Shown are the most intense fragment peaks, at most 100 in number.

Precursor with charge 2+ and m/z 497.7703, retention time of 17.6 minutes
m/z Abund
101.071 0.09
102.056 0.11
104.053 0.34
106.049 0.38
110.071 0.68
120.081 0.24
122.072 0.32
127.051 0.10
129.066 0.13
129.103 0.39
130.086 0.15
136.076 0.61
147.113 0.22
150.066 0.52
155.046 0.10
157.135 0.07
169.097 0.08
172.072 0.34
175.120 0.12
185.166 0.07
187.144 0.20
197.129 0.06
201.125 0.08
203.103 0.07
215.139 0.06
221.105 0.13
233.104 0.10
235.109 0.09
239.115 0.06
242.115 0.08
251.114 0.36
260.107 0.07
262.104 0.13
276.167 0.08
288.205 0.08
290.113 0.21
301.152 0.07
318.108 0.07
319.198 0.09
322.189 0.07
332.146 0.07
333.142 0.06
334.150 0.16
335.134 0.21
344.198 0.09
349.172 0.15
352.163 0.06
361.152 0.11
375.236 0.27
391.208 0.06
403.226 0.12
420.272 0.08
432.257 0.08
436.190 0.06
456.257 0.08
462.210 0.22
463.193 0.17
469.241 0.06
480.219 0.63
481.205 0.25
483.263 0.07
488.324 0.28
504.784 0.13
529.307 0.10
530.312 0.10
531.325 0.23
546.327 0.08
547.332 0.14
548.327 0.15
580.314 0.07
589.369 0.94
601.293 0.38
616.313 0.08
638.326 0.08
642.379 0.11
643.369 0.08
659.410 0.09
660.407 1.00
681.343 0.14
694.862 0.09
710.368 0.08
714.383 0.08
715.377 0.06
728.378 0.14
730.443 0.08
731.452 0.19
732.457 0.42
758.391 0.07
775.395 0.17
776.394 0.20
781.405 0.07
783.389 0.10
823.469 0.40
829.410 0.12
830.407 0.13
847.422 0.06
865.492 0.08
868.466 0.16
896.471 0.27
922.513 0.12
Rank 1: GNYATIVTR
Confidence in the match: 0.99
Mods: none
Formula: C43H71N13O14
Precursor mass error: +1.7 ppm
Intensity explained: 26%
Backbone bonds with an ion: 7 of 8
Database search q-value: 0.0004
From protein: Probable tRNA pseudouridine synthase D 2 (truD2, Q6LZL0)
Species: Methanococcus maripaludis
Neutral mass: 993.526 Da
Order not fixed by the main ion series: G1-N2
Annotated peaks:
imm. Y 136.076
b2-NH3 155.046
b2 172.072
y1 175.120
y2 276.167
b3-NH3 318.108
y6-NH3++ 322.189
b3 335.134
y3 375.236
y4 488.324
y5 589.369
y6 660.407
y7 823.469
Likely co-fragmented peptide: TIRDDLDEVREK, 3+, precursor 496.93. Ions: y1 147.113, b2 215.139, y3 432.257, y4 531.325, b5 601.293, b6 714.383, y6 775.395, b7 829.410

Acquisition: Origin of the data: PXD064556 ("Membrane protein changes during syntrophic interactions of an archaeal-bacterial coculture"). The study covers Nitratidesulfovibrio vulgaris str. Hildenborough and Methanococcus maripaludis S2. Experimental condition: treatment: monoculture; material: whole cells; medium: CCMA medium, anaerobic, 37 °C; time: stationary phase. Cleaved with trypsin. Instrument: Orbitrap Exploris 480; fragmentation: HCD.